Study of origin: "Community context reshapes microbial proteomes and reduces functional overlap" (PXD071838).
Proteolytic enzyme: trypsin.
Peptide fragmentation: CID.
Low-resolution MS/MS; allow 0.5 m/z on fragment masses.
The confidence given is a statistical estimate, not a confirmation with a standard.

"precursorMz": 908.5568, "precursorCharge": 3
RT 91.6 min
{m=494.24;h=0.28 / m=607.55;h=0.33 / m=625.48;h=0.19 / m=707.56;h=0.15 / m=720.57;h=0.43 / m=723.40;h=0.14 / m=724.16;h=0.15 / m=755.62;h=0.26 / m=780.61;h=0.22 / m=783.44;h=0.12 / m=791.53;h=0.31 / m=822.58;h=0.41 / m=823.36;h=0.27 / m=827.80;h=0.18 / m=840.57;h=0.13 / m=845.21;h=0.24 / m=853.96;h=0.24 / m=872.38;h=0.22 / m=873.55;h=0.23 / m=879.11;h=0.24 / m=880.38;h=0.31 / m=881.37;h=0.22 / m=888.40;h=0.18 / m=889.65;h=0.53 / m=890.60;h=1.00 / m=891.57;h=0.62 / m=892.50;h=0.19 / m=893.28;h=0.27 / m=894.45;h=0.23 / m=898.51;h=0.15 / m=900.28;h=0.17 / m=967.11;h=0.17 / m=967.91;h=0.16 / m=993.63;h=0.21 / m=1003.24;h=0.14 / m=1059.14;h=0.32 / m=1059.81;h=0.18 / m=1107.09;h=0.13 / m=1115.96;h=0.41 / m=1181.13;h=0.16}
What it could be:
1. SGTVAGFIFIGALIVLFLLALLYALK (confidence 0.60)
Assignments: 720.57 (y6+) | 1115.96 (b22++) | 607.55 (y5+) | 1059.14 (b21++) | 880.38 (b9+) | 791.53 (y7+) | 494.24 (y4+) | 845.21 (b17-H2O++) | 853.96 (b17++) | 780.61 (b16++) | 881.37 (b9+ isotope) | 993.63 (b10+) | 967.11 (b19++) | 724.16 (b15++)